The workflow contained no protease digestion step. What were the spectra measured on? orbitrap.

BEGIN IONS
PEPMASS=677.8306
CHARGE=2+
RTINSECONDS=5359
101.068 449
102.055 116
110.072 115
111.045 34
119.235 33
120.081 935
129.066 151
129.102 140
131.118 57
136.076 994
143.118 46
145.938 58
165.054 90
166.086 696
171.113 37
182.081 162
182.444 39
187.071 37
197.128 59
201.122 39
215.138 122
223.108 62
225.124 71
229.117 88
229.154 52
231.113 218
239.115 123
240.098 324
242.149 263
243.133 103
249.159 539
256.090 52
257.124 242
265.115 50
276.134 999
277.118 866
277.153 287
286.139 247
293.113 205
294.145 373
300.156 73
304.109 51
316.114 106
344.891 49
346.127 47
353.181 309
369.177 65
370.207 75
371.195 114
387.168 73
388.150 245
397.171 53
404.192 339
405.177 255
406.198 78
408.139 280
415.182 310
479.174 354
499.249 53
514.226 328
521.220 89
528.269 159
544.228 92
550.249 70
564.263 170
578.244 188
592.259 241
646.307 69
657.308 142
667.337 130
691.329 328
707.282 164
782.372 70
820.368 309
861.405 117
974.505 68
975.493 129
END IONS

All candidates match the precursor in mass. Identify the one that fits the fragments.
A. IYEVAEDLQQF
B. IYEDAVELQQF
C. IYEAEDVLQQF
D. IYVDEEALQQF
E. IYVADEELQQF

B
Matched b and y ions stand at 5 for A, 8 for B, 5 for C, 4 for D and 5 for E.

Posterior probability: 99%
Peaks accounted for: y1 166.086 | y2 294.145 | b2 277.153 | b3 406.198 | b4 521.220 | b5 592.259 | b6 691.329 | b7 820.368 | y2-H2O 276.134 | y2-NH3 277.118 | y3-H2O 404.192 | y3-NH3 405.177 | a2 249.159 | a5 564.263 | int. DAV 286.139 | int. AVE 300.156 | int. EDA 316.114 | int. ELQ-H2O 353.181 | int. LQQ 370.207 | int. ELQ 371.195 | int. YED 408.139 | int. EDAV 415.182 | int. YEDA 479.174 | int. ELQQ 499.249 | Imm-E 102.055 | Imm-F 120.081 | Imm-Y 136.076